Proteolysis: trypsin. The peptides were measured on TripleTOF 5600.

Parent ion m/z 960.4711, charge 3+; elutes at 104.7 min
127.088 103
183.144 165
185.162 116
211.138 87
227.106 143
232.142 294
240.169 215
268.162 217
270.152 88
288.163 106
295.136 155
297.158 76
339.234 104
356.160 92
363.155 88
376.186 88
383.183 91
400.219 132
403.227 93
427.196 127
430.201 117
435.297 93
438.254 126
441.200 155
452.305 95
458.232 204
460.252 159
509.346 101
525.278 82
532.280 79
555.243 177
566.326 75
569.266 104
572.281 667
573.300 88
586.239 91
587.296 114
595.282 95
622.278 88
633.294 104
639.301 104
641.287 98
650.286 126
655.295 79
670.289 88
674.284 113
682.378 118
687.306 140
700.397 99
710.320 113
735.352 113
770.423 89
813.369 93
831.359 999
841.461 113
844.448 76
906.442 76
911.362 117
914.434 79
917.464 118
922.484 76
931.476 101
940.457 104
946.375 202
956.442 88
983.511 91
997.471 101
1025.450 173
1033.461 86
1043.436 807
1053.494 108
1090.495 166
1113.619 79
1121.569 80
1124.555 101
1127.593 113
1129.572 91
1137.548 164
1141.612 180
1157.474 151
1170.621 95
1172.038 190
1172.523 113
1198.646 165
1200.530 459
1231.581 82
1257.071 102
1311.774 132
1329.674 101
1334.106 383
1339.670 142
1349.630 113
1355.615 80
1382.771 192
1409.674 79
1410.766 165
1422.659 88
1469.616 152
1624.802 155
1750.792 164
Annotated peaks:
232.142 → y2
458.232 → y4
572.281 → y5
687.306 → y6
831.359 → y8
946.375 → y9
1043.436 → y10
1157.474 → y11
1469.616 → y14
1750.792 → y17
997.471 → y19++
1090.495 → y21++
1172.038 → y22++
1200.530 → y23++
1257.071 → y24++
1334.106 → y26++
700.397 → b7
1129.572 → b11
1410.766 → b14
441.200 → y4-NH3
555.243 → y5-NH3
670.289 → y6-NH3
1053.494 → y20-NH3++
682.378 → b7-H2O
185.162 → a2
1382.771 → a14
268.162 → int. GPI
430.201 → int. GESR
Interpretation: LVGPIGYGESRPIAPNTNPDGSDNPEGR
Match probability: 99%
Modifications: none | Mass error: +2.4 ppm | Backbone bonds with an ion: 16 of 27 | Stretches of unproven order: L1-V2, G3-P4, G8-E9, S10-R11, P12-A14, P15-T17, G21-S22, P25-E26, G27-R28